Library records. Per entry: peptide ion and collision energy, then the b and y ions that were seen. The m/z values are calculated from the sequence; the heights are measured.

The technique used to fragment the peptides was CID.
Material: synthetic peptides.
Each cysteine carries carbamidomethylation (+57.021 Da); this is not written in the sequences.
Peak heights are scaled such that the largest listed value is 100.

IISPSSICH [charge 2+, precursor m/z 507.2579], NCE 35
• 227.18 | 29 b2
• 314.21 | 19 b3
• 350.66 | 4 y6(2+)
• 394.17 | 31 y7(2+)
• 429.19 | 3 y3
• 450.72 | 2 y8(2+)
• 498.29 | 37 b5
• 603.26 | 2 y5
• 700.31 | 32 y6
• 787.34 | 100 y7

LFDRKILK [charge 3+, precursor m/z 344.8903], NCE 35
• 147.11 | 6 y1
• 187.14 | 1 y3(2+)
• 260.20 | 4 y2
• 261.16 | 13 b2
• 266.65 | 1 b4(2+)
• 329.24 | 79 y5(2+)
• 330.70 | 4 b5(2+)
• 373.28 | 6 y3
• 376.19 | 23 b3
• 387.24 | 77 b6(2+)
• 443.78 | 9 b7(2+)
• 460.29 | 100 y7(2+)
• 532.29 | 1 b4
• 660.38 | 2 b5

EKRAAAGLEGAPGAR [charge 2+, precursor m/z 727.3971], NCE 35
• 258.14 | 2 b2
• 400.23 | 6 y4
• 414.25 | 2 b3
• 471.27 | 2 y5
• 485.28 | 1 b4
• 520.78 | 2 y12(2+)
• 528.29 | 27 y6
• 576.31 | 2 b12(2+)
• 598.83 | 4 y13(2+)
• 627.36 | 2 b6
• 640.34 | 4 b14(2+)
• 657.33 | 4 y7
• 662.88 | 100 y14(2+)
• 684.38 | 3 b7
• 770.42 | 2 y8
• 797.46 | 3 b8
• 827.44 | 10 y9
• 898.47 | 8 y10
• 926.51 | 15 b9
• 969.51 | 5 y11
• 983.53 | 2 b10
• 1040.55 | 13 y12
• 1054.56 | 12 b11
• 1196.65 | 2 y13
• 1279.68 | 3 b14

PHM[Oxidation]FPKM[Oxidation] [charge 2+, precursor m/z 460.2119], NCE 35
• 166.05 | 34 y1
• 235.12 | 74 b2
• 294.15 | 6 y2
• 313.64 | 6 b5(2+)
• 377.69 | 9 b6(2+)
• 382.15 | 38 b3
• 391.20 | 42 y3
• 411.69 | 100 y6(2+)
• 529.22 | 35 b4
• 538.27 | 22 y4
• 626.28 | 12 b5
• 685.30 | 68 y5
• 754.37 | 37 b6
• 822.36 | 4 y6

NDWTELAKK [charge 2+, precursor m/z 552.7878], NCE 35
• 230.08 | 16 b2
• 275.21 | 6 y2
• 346.24 | 9 y3
• 416.16 | 35 b3
• 438.25 | 100 y7(2+)
• 459.33 | 20 y4
• 479.74 | 15 b8(2+)
• 495.77 | 48 y8(2+)
• 517.20 | 20 b4
• 588.37 | 26 y5
• 646.25 | 4 b5
• 689.42 | 76 y6
• 759.33 | 7 b6
• 830.37 | 14 b7
• 875.50 | 75 y7
• 958.46 | 7 b8
• 990.53 | 3 y8

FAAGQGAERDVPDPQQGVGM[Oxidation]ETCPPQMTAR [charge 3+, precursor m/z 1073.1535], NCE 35
• 347.17 | 3 b4
• 400.71 | 2 y7(2+)
• 475.23 | 2 b5
• 478.24 | 4 y4
• 595.77 | 1 y10(2+)
• 606.30 | 1 y5
• 657.81 | 1 b13(2+)
• 697.80 | 2 y12(2+)
• 703.36 | 5 y6
• 732.33 | 2 b8
• 747.33 | 2 y13(2+)
• 770.36 | 2 b15(2+)
• 775.84 | 6 y14(2+)
• 800.41 | 59 y7
• 834.39 | 12 b16(2+)
• 839.87 | 16 y15(2+)
• 862.90 | 15 b17(2+)
• 888.43 | 5 b9
• 903.90 | 9 y16(2+)
• 912.44 | 48 b18(2+)
• 940.95 | 9 b19(2+)
• 952.43 | 100 y17(2+)
• 960.44 | 13 y8
• 1003.46 | 16 b10
• 1009.94 | 5 y18(2+)
• 1014.47 | 13 b20(2+)
• 1058.47 | 80 y19(2+)
• 1061.49 | 17 y9
• 1102.53 | 91 b11
• 1108.00 | 5 y20(2+)
• 1129.51 | 8 b22(2+)
• 1165.51 | 4 y21(2+)
• 1190.53 | 6 y10
• 1199.58 | 2 b12
• 1209.53 | 33 b23(2+)
• 1243.56 | 2 y22(2+)
• 1258.05 | 2 b24(2+)
• 1308.09 | 2 y23(2+)
• 1314.61 | 56 b13
• 1337.56 | 5 y11
• 1343.60 | 3 y24(2+)
• 1370.61 | 4 b26(2+)
• 1372.12 | 5 y25(2+)
• 1394.59 | 33 y12
• 1436.14 | 7 y26(2+)
• 1464.66 | 3 y27(2+)
• 1486.65 | 3 b28(2+)
• 1493.65 | 2 y13
• 1522.17 | 2 b29(2+)
• 1539.72 | 9 b15
• 1550.68 | 8 y14
• 1667.78 | 7 b16
• 1678.73 | 2 y15
• 1724.80 | 2 b17
• 1823.87 | 4 b18
• 1903.85 | 2 y17

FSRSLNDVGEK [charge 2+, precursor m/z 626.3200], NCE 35
• 276.16 | 2 y2
• 333.18 | 13 y3
• 391.21 | 3 b3
• 432.25 | 69 y4
• 509.27 | 2 y9(2+)
• 547.27 | 4 y5
• 552.79 | 3 y10(2+)
• 591.32 | 3 b5
• 661.32 | 3 y6
• 705.37 | 4 b6
• 774.40 | 2 y7
• 820.39 | 100 b7
• 861.43 | 5 y8
• 919.46 | 18 b8
• 976.48 | 8 b9
• 1105.53 | 22 b10

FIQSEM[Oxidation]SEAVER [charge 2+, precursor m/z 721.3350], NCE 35
• 261.16 | 9 b2
• 304.16 | 37 y2
• 345.67 | 1 y6(2+)
• 389.22 | 23 b3
• 403.23 | 19 y3
• 419.19 | 1 y7(2+)
• 474.27 | 34 y4
• 476.25 | 6 b4
• 591.26 | 100 y10(2+)
• 603.31 | 13 y5
• 605.29 | 10 b5
• 647.80 | 8 y11(2+)
• 690.34 | 31 y6
• 752.33 | 8 b6
• 837.38 | 44 y7
• 839.36 | 6 b7
• 966.42 | 26 y8
• 968.40 | 12 b8
• 1039.44 | 13 b9
• 1053.45 | 90 y9
• 1138.51 | 30 b10
• 1181.51 | 24 y10
• 1267.55 | 8 b11

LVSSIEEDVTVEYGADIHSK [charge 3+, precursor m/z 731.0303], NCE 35
• 717.35 | 1 y13(2+)
• 781.87 | 3 y14(2+)
• 846.39 | 18 y15(2+)
• 890.44 | 2 y8
• 902.93 | 6 y16(2+)
• 946.45 | 7 y17(2+)
• 972.49 | 2 b9
• 989.97 | 100 y18(2+)
• 1019.48 | 2 y9
• 1039.50 | 2 y19(2+)

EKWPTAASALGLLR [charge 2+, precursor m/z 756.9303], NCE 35
• 258.14 | 3 b2
• 401.29 | 2 y3
• 444.22 | 35 b3
• 458.31 | 4 y4
• 486.80 | 2 y10(2+)
• 535.32 | 3 y11(2+)
• 556.79 | 2 b11(2+)
• 571.39 | 2 y5
• 613.33 | 2 b12(2+)
• 628.36 | 39 y12(2+)
• 642.32 | 4 b5
• 692.41 | 6 y13(2+)
• 713.36 | 6 b6
• 729.46 | 9 y7
• 784.40 | 1 b7
• 800.50 | 11 y8
• 871.43 | 6 b8
• 942.47 | 1 b9
• 972.58 | 5 y10
• 1055.55 | 1 b10
• 1069.64 | 100 y11
• 1112.57 | 7 b11
• 1255.72 | 18 y12
• 1338.74 | 1 b13

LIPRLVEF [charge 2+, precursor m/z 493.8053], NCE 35
• 166.09 | 7 y1
• 227.18 | 30 b2
• 295.13 | 6 y2
• 346.74 | 2 b6(2+)
• 380.72 | 41 y6(2+)
• 394.20 | 2 y3
• 411.27 | 10 b7(2+)
• 437.26 | 2 y7(2+)
• 593.41 | 2 b5
• 692.48 | 11 b6
• 760.44 | 100 y6
• 821.52 | 13 b7

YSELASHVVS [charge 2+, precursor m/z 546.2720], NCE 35
• 205.12 | 3 y2
• 251.10 | 3 b2
• 380.15 | 2 b3
• 394.68 | 1 b7(2+)
• 421.22 | 1 y8(2+)
• 441.25 | 5 y4
• 444.22 | 32 b8(2+)
• 464.74 | 3 y9(2+)
• 493.75 | 100 b9(2+)
• 528.28 | 19 y5
• 564.27 | 2 b5
• 599.31 | 10 y6
• 651.30 | 1 b6
• 712.40 | 4 y7
• 788.36 | 5 b7
• 841.44 | 5 y8
• 887.43 | 39 b8
• 928.47 | 1 y9
• 986.49 | 15 b9